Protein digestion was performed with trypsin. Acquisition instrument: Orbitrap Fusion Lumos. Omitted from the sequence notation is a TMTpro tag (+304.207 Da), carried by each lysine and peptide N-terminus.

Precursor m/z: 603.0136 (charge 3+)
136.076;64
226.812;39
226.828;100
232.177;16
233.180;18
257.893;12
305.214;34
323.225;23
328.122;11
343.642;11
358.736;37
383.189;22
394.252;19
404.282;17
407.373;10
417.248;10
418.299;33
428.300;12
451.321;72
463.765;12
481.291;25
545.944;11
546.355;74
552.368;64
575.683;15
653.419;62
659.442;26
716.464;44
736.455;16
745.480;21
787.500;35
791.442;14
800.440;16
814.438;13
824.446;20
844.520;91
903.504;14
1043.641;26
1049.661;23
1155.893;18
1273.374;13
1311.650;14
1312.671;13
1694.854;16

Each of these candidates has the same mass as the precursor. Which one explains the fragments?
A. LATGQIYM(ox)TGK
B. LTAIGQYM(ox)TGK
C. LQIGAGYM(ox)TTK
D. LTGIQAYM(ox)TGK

Answer C: LQIGAGYM(ox)TTK.

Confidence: firm
Labelled peaks: 136.076 (imm Y), 305.214 (intact tag), 418.299 (b_1), 451.321 (y_1), 546.355 (b_2), 552.368 (y_2), 653.419 (y_3), 659.442 (b_3), 716.464 (b_4), 736.455 (y_4-CH4SO), 787.500 (b_5), 844.520 (b_6)